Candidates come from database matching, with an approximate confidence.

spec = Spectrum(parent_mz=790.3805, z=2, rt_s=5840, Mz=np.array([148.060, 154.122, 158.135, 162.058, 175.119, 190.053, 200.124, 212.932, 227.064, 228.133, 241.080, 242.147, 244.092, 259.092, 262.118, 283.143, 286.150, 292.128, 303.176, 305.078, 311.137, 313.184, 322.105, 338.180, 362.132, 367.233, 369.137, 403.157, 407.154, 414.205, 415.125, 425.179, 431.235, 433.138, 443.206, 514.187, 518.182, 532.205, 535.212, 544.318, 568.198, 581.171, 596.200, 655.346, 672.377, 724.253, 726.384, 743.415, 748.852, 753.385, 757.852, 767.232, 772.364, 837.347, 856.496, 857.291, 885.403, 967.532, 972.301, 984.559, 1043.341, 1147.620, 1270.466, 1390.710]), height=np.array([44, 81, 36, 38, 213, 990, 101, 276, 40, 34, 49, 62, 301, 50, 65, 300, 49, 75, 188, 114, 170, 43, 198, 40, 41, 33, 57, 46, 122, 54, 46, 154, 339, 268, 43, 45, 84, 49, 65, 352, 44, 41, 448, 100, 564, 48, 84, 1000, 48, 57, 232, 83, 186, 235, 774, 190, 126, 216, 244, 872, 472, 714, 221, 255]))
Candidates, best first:
#1 [+42.0106]-M[+15.9949]DQYQLAQLQQR - confident
Calculated monoisotopic mass: 1578.7460 Da
Mass error: +0.3 ppm
Bond coverage: 11 of 11
Protein's organism: Chlamydomonas reinhardtii
Measured neutral mass: 1578.746 Da
Fragment matches: [(162.06, "a1"), (175.12, "y1"), (190.05, "b1"), (241.08, "b2-CH4SO"), (242.15, "int. QL"), (244.09, "int. DQ"), (286.15, "y2-NH3"), (292.13, "int. QY"), (303.18, "y2"), (305.08, "b2"), (313.18, "int. QLA"), (369.14, "b3-CH4SO"), (407.15, "int. DQY"), (414.21, "y3-NH3"), (415.13, "b3-H2O"), (431.24, "y3"), (433.14, "b3"), (532.21, "b4-CH4SO"), (535.21, "int. DQYQ"), (544.32, "y4"), (596.20, "b4"), (655.35, "y5-NH3"), (672.38, "y5"), (724.25, "b5"), (726.38, "y6-NH3"), (743.42, "y6"), (837.35, "b6"), (856.50, "y7"), (967.53, "y8-NH3"), (984.56, "y8"), (1147.62, "y9"), (1390.71, "y11")]

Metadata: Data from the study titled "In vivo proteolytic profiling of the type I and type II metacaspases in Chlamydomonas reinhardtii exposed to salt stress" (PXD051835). The sample material stems from Chlamydomonas reinhardtii. Digestion protease: trypsin. Mass spectrometer used: Q Exactive HF.